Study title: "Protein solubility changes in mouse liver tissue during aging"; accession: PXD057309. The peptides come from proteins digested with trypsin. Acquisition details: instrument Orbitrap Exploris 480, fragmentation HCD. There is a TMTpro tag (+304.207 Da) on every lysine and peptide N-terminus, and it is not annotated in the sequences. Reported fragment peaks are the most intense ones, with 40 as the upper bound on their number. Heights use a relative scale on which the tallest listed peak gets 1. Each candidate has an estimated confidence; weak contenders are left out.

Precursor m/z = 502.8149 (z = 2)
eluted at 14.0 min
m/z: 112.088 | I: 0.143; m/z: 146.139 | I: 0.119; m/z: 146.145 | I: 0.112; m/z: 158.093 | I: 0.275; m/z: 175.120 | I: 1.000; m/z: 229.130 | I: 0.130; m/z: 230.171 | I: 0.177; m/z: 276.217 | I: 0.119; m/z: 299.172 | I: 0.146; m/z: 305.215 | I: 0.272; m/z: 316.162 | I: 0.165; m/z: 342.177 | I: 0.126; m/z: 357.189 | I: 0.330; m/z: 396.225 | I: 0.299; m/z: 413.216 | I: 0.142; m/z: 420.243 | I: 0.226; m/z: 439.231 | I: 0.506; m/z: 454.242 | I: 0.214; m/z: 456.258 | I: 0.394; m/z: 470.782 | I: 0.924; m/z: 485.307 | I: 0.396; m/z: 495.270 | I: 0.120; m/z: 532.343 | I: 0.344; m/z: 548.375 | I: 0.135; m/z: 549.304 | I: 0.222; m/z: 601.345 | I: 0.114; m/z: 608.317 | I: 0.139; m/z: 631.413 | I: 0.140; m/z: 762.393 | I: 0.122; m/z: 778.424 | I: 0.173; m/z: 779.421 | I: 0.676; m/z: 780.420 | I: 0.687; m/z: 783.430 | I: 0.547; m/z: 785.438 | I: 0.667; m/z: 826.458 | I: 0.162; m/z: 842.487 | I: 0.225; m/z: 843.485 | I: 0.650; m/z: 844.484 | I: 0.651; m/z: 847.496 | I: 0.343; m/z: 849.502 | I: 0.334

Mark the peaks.
112.088,imm R-NH3
158.093,y1-NH3
175.120,y1
229.130,y2-NH3
299.172,int(VQA)
305.215,intact tag
357.189,y3-NH3
456.258,y4-NH3
532.343,b3
601.345,y6
631.413,b4

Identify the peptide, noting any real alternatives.
VAGVQAR 98%

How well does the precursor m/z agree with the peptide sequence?
The expected m/z is 502.8122, making the error +5.3 ppm.